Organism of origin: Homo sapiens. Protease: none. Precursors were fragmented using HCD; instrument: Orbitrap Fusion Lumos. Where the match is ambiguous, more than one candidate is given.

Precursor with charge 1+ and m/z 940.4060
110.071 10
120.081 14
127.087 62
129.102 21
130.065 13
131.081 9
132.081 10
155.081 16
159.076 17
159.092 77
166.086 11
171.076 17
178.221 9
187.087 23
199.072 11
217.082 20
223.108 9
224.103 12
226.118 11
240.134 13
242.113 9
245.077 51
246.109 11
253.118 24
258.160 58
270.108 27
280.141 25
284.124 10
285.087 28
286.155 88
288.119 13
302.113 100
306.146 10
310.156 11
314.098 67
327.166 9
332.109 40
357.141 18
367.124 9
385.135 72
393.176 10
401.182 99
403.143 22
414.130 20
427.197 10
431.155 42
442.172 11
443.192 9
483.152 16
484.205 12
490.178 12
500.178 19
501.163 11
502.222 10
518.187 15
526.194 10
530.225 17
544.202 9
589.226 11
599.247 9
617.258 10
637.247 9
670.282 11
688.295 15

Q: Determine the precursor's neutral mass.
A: Take the m/z, subtract 1.00728, multiply what remains by 1, and you get 939.399 Da.

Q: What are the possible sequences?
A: {"VWDESASF": "98%"}

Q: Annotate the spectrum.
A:
  166.086 y1
  253.118 y2
  286.155 b2
  401.182 b3
  530.225 b4
  617.258 b5
  688.295 b6
  306.146 y3-18
  393.176 y4-18
  637.247 y6-18
  599.247 b5-18
  670.282 b6-18
  258.160 a2
  246.109 int. SAS
  270.108 int. ESA-18
  288.119 int. ESA
  314.098 int. DES-18
  332.109 int. DES
  403.143 int. DESA
  431.155 int. WDE
  518.187 int. WDES
  120.081 immonium F
  159.092 immonium W

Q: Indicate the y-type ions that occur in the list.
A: y1 and y2.

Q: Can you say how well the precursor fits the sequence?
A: The theoretical m/z is 940.4047, which gives an error of +1.4 ppm.

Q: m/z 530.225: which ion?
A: m/z 530.225 corresponds to b4, i.e. the first 4 residues (VWDE), charge 1+.